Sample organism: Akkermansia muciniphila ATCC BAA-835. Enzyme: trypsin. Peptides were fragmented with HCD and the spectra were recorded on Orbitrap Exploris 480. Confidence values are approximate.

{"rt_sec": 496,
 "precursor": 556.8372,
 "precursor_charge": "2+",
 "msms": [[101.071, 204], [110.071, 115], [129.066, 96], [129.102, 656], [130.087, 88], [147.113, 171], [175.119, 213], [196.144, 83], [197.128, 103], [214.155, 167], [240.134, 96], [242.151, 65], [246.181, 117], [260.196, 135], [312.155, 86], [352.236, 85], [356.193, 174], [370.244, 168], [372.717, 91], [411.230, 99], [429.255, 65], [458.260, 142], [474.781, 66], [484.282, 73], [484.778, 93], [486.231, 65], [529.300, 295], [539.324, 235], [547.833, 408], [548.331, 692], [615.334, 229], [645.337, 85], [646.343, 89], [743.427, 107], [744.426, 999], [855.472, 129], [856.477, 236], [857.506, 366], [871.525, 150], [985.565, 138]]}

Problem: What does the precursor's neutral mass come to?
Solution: Multiplying (m/z − 1.00728) by 2 gives a neutral mass of 1111.660 Da.

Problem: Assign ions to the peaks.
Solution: 147.113 [y1 +K], 260.196 [y2 +I], 615.334 [y5 +PEE], 743.427 [y6 +K], 871.525 [y7 +K], 242.151 [b2 +QI], 370.244 [b3 +K], 129.102 [y1-H2O], 130.087 [y1-NH3], 352.236 [b3-H2O], 474.781 [b8-H2O^2], 101.071 [a1], 214.155 [a2], 547.833 [precursor-H2O^2]

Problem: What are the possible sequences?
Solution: QIKKPEEIK (high, 99%)

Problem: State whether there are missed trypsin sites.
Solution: The sequence shows 1: after K3.

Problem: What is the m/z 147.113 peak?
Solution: m/z 147.113 = y1; the last residue (K), charge 1+.